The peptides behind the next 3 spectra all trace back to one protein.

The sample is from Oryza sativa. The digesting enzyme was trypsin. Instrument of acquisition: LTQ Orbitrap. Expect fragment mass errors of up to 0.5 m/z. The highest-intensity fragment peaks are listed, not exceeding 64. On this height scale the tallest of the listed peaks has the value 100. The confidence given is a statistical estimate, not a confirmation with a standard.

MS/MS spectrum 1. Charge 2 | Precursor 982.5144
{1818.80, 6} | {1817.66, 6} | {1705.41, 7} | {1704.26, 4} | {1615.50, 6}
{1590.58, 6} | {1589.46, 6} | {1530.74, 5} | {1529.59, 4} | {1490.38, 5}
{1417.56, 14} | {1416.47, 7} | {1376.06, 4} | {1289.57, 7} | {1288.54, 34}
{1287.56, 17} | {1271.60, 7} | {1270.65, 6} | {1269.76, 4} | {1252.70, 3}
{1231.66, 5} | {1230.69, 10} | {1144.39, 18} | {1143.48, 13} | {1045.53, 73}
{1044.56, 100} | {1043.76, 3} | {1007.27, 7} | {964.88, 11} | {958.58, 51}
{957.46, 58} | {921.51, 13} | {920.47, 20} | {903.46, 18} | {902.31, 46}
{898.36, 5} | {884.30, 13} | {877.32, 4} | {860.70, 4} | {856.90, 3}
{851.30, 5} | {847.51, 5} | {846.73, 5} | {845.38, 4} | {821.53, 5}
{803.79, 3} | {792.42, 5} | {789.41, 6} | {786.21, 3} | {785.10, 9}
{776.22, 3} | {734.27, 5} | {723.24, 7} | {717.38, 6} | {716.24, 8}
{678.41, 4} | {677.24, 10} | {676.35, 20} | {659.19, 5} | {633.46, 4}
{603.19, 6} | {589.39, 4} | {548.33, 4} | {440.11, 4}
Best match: TGLYLEGSVSPAISDVDIK (0.99)
Peak labels:
y5 589.39
y6 676.35
y7 789.41
y9 957.46
y10 1044.56
y11 1143.48
y12 1230.69
y13 1287.56
y15 1529.59
b5 548.33
b7 734.27
b9 920.47
b10 1007.27
b13 1288.54
b18 1817.66
b7-H2O 716.24
b9-H2O 902.31
b9-H2O M+1 903.46
b9 M+1 921.51
y10 M+1 1045.53
y12 M+1 1231.66
b13 M+1 1289.57
y15 M+1 1530.74
b18 M+1 1818.80

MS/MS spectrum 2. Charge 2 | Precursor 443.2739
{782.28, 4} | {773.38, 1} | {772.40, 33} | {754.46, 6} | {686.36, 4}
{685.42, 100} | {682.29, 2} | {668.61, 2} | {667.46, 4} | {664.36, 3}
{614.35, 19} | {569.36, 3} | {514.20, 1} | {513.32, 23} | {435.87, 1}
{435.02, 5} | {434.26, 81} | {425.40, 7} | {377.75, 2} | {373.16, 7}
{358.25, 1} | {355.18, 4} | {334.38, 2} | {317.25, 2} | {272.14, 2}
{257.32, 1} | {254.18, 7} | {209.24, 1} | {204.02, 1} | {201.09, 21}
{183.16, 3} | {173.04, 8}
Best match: ISATPVLGK (0.99)
Peak labels:
y3 317.25
y5 513.32
y6 614.35
y7 685.42
y8 772.40
b2 201.09
b3 272.14
b4 373.16
b6 569.36
b7 682.29
y7-H2O 667.46
y8-H2O 754.46
b2-H2O 183.16
b3-H2O 254.18
b4-H2O 355.18
b7-H2O 664.36
a2 173.04
p-H2O++ 434.26
y5 M+1 514.20
y7-H2O M+1 668.61
y7 M+1 686.36
y8 M+1 773.38

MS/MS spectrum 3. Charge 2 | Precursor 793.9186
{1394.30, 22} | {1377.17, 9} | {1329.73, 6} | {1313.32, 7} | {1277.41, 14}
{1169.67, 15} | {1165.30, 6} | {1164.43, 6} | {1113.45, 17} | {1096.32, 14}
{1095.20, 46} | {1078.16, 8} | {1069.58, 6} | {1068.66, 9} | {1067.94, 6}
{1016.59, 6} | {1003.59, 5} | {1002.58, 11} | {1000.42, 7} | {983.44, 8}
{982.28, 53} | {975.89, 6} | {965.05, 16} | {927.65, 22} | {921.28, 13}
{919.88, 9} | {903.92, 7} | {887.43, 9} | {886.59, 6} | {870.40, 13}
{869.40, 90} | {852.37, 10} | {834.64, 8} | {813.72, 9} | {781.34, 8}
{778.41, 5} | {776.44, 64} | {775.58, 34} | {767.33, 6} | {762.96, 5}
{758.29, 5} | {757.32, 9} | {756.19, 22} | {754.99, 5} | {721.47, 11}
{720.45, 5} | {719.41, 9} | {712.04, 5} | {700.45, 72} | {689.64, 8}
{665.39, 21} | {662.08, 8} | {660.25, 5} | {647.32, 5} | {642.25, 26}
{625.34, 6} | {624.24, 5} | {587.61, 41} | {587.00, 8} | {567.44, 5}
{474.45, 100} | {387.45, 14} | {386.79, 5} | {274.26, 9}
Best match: EQC(+57.02)NQNILLSLVR (0.99)
Peak labels:
y2 274.26
y3 387.45
y4 474.45
y5 587.61
y6 700.45
y7 813.72
y8 927.65
y10 1169.67
y11 1329.73
y11++ 665.39
b5 660.25
b7 887.43
b8 1000.42
b9 1113.45
b5-H2O 642.25
b6-H2O 756.19
b7-H2O 869.40

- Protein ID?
  Carbohydrate-binding-like fold (OsJ_01438, A2ZS73).

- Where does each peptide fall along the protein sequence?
  EQCNQNILLSLVR (501-513), ISATPVLGK (698-706), TGLYLEGSVSPAISDVDIK (768-786).

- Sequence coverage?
  The covered part amounts to 41 of 1193 residues (3%).